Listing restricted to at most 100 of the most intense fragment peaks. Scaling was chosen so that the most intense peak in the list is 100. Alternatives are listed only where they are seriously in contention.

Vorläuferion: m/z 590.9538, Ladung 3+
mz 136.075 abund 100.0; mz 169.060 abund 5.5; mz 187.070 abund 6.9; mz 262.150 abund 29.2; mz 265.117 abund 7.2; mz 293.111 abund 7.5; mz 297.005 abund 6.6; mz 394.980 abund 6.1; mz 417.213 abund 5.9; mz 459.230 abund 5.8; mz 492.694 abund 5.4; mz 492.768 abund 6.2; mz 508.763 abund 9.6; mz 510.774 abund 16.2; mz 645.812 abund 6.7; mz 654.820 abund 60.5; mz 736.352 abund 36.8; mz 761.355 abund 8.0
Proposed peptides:
#1 EGLYEYVRPSWESR, 0.99
Modified residues: none
Formula: C80H115N21O25
Error: +1.3 ppm
Explained intensity: 86%
Cleavages seen: 7 of 13
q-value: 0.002
Order taken from the database: E1-G2, E5-Y6, P9-E12, S13-R14
Fragment assignments: {"immonium Y": 136.075, "b(2)-H2O": 169.060, "b(2)": 187.070, "y(2)": 262.150, "internal-YE-CO": 265.117, "internal-YE": 293.111, "y(7)++": 459.230, "y(8)++": 508.763, "y(10)-H2O++": 645.812, "y(10)++": 654.820, "y(11)++": 736.352, "y(6)": 761.355}

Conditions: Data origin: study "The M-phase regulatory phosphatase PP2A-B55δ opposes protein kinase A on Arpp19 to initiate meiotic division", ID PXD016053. The origin of the sample is Xenopus laevis. Proteins were digested with trypsin. Analysis was carried out on Q Exactive Plus.